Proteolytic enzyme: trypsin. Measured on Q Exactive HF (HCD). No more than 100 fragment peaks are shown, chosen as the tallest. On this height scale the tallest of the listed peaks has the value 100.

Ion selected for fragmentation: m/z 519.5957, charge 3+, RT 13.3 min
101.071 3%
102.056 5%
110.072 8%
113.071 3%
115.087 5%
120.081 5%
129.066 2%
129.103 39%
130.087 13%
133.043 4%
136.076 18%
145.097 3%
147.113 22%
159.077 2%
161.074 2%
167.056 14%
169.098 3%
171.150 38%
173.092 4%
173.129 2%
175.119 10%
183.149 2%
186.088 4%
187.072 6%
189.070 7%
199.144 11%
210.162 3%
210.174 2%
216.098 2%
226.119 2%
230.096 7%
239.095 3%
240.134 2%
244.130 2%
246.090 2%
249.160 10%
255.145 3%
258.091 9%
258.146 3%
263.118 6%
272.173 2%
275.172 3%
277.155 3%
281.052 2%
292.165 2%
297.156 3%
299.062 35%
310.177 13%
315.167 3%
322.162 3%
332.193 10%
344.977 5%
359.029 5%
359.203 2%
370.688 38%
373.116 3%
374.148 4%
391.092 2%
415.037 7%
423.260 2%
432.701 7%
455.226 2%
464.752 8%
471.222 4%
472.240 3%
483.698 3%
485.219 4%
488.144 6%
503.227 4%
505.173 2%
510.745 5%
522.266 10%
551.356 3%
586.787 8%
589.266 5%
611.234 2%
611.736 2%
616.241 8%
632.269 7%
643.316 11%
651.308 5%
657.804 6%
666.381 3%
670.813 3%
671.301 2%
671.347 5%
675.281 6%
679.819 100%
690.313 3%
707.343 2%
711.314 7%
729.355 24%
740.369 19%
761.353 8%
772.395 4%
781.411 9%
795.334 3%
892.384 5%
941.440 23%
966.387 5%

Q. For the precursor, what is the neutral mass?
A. The calculation (m/z − 1.00728) × 3 returns 1555.765 Da.

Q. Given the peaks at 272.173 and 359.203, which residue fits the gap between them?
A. Gap 87.030: serine (S), residue mass 87.032.

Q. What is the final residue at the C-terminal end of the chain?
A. R, that is, arginine.

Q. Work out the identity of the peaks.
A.
- y1, 175.119
- y2, 272.173
- y3, 359.203
- y6, 671.347
- y7, 772.395
- y8++, 464.752
- y9++, 522.266
- y10++, 586.787
- y11++, 651.308
- y12++, 679.819
- y13++, 729.355
- b2, 199.144
- y2-NH3, 255.145
- y12-H2O++, 670.813
- y12-NH3++, 671.301
- a2, 171.150
- imm E, 102.056

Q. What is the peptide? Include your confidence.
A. VVGEEDRTPTNSPR
Certainty: almost certain, 99%

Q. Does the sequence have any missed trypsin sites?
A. The count is 1, after R7.

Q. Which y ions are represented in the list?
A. y1, y2, y3, y6, y7, y8, y9, y10, y11, y12 and y13.

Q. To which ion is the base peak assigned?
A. The peak at m/z 679.819 is assigned to y12++, which represents the last 12 residues (GEEDRTPTNSPR), charge 2+.